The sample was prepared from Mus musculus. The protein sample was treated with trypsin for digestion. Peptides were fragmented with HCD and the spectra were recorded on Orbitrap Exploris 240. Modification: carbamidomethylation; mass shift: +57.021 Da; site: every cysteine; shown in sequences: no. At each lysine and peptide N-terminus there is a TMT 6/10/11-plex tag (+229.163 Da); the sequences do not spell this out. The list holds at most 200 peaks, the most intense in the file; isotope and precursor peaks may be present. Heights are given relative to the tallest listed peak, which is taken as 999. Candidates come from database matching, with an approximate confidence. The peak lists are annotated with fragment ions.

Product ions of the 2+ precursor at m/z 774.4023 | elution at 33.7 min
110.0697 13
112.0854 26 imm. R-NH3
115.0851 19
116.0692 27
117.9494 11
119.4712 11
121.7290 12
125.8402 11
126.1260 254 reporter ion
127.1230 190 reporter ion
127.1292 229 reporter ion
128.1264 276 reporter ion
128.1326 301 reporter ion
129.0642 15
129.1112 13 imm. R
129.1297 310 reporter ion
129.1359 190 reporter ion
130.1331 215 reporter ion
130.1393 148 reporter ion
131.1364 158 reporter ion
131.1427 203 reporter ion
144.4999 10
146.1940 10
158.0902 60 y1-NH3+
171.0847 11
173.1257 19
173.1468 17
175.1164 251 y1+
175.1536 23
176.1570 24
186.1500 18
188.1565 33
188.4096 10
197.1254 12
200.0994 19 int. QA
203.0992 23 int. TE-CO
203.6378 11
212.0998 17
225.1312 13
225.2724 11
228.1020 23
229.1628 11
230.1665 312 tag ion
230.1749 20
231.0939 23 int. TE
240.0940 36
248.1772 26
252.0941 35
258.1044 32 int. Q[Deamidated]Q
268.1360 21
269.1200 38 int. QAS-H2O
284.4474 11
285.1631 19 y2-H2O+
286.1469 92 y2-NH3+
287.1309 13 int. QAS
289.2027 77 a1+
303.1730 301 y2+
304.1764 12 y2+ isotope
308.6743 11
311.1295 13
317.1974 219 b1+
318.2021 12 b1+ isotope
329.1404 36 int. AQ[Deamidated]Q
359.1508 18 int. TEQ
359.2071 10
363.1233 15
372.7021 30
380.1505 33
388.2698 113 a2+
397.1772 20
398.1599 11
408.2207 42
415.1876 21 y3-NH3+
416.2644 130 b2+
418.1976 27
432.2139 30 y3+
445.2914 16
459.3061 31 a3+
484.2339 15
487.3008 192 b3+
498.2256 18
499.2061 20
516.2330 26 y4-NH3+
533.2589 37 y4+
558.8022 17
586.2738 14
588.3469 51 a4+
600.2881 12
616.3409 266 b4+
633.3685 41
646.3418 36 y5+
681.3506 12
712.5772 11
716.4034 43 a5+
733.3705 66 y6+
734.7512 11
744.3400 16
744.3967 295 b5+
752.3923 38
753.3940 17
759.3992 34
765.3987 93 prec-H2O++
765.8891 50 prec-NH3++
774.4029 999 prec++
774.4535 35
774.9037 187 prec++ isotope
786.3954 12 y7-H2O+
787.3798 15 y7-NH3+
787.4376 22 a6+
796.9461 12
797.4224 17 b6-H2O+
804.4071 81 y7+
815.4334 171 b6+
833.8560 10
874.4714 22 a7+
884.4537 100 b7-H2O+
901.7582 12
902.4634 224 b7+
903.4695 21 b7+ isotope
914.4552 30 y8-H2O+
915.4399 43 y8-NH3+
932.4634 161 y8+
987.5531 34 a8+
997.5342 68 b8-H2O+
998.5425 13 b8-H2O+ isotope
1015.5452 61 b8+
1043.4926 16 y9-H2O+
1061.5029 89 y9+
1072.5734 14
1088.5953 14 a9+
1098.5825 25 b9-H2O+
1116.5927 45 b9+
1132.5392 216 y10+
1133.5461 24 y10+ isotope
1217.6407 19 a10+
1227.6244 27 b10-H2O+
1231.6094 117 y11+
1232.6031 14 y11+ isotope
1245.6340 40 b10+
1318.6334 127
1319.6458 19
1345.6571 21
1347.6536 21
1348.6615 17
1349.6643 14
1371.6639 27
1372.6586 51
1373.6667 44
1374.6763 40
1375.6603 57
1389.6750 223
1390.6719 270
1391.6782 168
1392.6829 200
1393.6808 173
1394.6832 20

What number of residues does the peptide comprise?
The peptide is 12 residues long.

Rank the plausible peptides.
SVAQ[Deamidated]QASLTEQR (confident)

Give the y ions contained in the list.
y1, y2, y3, y4, y5, y6, y7, y8, y9, y10 and y11.

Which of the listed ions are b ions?
b1, b2, b3, b4, b5, b6, b7, b8, b9 and b10.